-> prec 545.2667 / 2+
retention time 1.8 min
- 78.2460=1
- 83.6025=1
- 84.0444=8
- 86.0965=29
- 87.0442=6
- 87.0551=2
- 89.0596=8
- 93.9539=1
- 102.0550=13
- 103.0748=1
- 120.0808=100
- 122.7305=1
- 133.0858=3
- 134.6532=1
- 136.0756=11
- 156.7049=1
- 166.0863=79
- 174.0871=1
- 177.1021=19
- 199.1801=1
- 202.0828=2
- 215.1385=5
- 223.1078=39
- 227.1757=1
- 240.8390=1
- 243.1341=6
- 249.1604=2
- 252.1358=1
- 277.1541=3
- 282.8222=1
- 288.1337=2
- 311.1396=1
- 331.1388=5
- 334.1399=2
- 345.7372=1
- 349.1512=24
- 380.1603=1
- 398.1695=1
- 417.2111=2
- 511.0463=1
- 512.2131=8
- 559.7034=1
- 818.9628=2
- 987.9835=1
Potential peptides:
1. NSFYLLEGF: 98%
PTMs: none
Elemental formula: C53H72N10O15
Precursor error: +0.9 ppm
Intensity explained: 86%
Bonds covered: 5 of 8
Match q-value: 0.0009
Peak identities: 84.0444 [Imm-E-H2O], 86.0965 [Imm-L/I], 87.0551 [a1], 102.0550 [Imm-E], 120.0808 [Imm-F], 136.0756 [Imm-Y], 166.0863 [y1], 174.0871 [a2], 199.1801 [internal LL-CO], 202.0828 [b2], 215.1385 [internal LE-CO], 223.1078 [y2], 227.1757 [internal LL], 243.1341 [internal LE], 249.1604 [internal YL-CO], 277.1541 [internal YL], 311.1396 [internal FY], 331.1388 [b3-H2O], 334.1399 [y3-H2O], 349.1512 [b3], 380.1603 [internal SFY-H2O], 398.1695 [internal SFY], 512.2131 [b4]

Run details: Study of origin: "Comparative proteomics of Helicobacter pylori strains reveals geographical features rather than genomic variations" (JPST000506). Sample conditions: organism: Helicobacter pylori. Enzyme used for proteolysis: trypsin.